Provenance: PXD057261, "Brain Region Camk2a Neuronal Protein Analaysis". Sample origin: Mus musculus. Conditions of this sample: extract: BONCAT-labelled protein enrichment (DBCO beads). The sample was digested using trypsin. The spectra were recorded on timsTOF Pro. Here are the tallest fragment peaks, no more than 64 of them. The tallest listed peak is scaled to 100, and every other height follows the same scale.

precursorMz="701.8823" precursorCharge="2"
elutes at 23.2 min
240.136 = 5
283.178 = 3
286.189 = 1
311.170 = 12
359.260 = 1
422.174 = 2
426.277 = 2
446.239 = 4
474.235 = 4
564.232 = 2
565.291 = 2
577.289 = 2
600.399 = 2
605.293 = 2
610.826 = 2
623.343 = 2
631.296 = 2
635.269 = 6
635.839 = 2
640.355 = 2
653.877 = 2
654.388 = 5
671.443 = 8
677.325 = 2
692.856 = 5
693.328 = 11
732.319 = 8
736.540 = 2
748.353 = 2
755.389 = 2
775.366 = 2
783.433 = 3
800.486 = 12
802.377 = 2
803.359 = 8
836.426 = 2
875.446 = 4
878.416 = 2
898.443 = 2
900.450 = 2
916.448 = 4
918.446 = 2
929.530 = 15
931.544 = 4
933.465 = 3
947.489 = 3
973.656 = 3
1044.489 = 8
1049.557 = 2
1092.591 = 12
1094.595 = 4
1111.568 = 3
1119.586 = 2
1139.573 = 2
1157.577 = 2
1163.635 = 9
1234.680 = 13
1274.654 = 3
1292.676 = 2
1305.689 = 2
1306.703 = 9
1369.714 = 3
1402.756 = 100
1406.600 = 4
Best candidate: PAAAYEEALQLVK
How sure: very likely, 90%
Runners-up: n/a
Mods: none
Molecular formula: C64H103N15O20
Monoisotopic mass: 1401.7504 Da
Precursor error: -0.2 ppm
Measured neutral mass: 1401.750 Da
Peak annotations:
359.260 y3
600.399 y5
671.443 y6
800.486 y7
929.530 y8
1092.591 y9
1163.635 y10
1234.680 y11
1305.689 y12
240.136 b3
311.170 b4
474.235 b5
732.319 b7
803.359 b8
916.448 b9
1044.489 b10
1157.577 b11
898.443 b9-H2O
1139.573 b11-H2O
283.178 a4
446.239 a5
775.366 a8
1402.756 precursor